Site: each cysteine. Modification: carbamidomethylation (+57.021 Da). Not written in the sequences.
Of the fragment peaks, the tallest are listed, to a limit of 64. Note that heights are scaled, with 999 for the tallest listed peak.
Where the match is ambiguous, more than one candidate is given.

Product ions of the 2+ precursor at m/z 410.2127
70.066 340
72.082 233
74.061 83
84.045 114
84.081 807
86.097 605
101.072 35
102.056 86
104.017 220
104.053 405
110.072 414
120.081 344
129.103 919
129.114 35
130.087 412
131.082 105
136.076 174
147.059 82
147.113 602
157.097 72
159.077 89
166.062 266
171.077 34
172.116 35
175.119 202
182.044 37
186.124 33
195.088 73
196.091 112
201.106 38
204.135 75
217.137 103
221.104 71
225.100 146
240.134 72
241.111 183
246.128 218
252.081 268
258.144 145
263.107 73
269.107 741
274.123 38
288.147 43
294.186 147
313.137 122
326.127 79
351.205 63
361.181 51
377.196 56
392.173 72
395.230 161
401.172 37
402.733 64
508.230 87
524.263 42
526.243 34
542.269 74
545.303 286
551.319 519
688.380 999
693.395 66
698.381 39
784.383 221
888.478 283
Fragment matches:
  688.380 y6
  129.103 y1-H2O
  84.081 immonium K-NH3
  269.107 b2
  147.113 y1
  551.319 y5
  110.072 immonium H
  130.087 y1-NH3
  104.053 immonium M
  120.081 immonium F
  72.082 immonium V
  241.111 a2
  395.230 y3
  294.186 y2
  258.144 internal GVT
  508.230 b5-H2O
  74.061 immonium T
  326.127 b3
  195.088 internal HG
  157.097 internal GV
  240.134 internal GVT-H2O
  526.243 b5
Proposed sequence: MHGVTFK
Reliability: very high
Calculated mass: 818.4109 Da
Error: -0.1 ppm
Bonds covered: 6 of 6
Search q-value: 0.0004
Protein: 60S ribosomal protein L31 (SMACR_01613, A0A8S9A328)
Order taken from the database: none

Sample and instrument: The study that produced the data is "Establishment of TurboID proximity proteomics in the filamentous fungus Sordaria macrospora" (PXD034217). The sample was prepared from Sordaria macrospora. Experimental condition: material: mycelium; medium: Sordaria Westergaard's medium with 50 nM biotin and 40 mg/L arginine; time: 4 days growth; treatment: biotin boost 10 µM, 30 min; extract: biotin affinity purification (Strep-Tactin). The protein sample was treated with trypsin for digestion. Run on Q Exactive HF. The peak lists were processed by MaxQuant, which moves fragments of known charge to their 1+ m/z.